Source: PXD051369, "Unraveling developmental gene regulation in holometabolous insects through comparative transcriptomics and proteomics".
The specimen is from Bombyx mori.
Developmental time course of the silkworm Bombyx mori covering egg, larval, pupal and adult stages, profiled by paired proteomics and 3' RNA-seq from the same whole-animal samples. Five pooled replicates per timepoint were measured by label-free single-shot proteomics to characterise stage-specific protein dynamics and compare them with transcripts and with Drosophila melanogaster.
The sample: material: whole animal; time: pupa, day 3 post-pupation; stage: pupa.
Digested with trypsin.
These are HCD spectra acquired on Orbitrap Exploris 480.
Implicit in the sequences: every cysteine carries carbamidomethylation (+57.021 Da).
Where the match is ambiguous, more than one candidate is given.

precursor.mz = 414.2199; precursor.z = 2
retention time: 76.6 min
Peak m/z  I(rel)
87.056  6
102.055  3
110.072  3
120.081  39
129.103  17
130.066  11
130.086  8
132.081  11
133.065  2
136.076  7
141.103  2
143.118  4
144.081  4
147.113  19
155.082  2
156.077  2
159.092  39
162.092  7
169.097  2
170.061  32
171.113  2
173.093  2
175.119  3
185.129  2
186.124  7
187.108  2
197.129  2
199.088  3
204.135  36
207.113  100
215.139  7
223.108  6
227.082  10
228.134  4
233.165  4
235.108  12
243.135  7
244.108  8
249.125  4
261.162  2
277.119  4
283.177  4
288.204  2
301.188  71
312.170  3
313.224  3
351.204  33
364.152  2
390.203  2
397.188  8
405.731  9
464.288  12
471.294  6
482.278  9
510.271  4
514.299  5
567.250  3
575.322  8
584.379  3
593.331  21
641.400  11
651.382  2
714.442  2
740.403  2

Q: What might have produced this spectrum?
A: {"SFEIFGK": "near certain"}

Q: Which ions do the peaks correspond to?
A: 207.113 [a2], 120.081 [immonium F], 204.135 [y2], 351.204 [y3], 593.331 [y5], 147.113 [y1], 129.103 [y1-H2O], 235.108 [b2], 464.288 [y4], 575.322 [y5-H2O], 130.086 [y1-NH3], 215.139 [internal-EI-CO], 243.135 [internal-EI], 186.124 [y2-H2O], 277.119 [internal-FE], 249.125 [internal-FE-CO], 233.165 [internal-IF-CO], 102.055 [immonium E], 740.403 [y6], 364.152 [b3], 390.203 [internal-FEI], 261.162 [internal-IF], 187.108 [y2-NH3]

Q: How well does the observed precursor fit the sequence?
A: Calculated m/z 414.2185 implies an error of +3.3 ppm.

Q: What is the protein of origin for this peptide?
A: RRM domain-containing protein (692965, A0A8R2HR57), residues 367 to 373; number of other genes with the same peptide: 1.

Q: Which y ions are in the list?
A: y1, y2, y3, y4, y5 and y6.

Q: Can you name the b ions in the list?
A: b2 and b3.